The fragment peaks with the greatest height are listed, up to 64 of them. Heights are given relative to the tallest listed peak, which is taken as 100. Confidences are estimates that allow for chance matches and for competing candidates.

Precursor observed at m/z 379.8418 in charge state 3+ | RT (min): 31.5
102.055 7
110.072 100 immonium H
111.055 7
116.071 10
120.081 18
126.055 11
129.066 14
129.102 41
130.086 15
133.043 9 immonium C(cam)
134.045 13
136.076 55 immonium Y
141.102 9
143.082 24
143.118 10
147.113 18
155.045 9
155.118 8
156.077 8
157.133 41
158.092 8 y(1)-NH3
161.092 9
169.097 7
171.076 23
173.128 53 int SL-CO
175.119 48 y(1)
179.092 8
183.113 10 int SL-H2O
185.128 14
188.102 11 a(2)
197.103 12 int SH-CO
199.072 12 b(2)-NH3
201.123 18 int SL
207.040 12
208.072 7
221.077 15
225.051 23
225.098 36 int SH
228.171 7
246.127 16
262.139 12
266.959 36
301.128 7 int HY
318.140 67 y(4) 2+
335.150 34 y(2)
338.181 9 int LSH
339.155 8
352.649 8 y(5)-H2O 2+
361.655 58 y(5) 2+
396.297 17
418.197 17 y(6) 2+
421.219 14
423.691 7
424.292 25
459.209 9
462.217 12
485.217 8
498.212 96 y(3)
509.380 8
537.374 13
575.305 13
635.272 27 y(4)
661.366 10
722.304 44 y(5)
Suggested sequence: NTSLSHYC[Carbamidomethyl]R, probability 99%
Modified residues: carbamidomethylation on C8 | Calculated monoisotopic mass: 1136.5033 Da | Explained intensity: 55% | Bond coverage: 6 of 8 | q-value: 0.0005 | Protein's organism: Arabidopsis thaliana | Termini: one end was not made by the enzyme

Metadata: Sample: Arabidopsis thaliana. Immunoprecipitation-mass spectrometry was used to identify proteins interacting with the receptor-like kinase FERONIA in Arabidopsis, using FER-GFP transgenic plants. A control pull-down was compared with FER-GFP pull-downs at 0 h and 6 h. Bead-bound IP proteins denatured in GdmCl, filter-aided (10 kDa) trypsin digestion, C18 StageTip desalting; nano-LC C18 90 min gradient on Q Exactive Plus, top-20 DDA HCD. For digestion, trypsin was used. Instrument: Q Exactive Plus, HCD.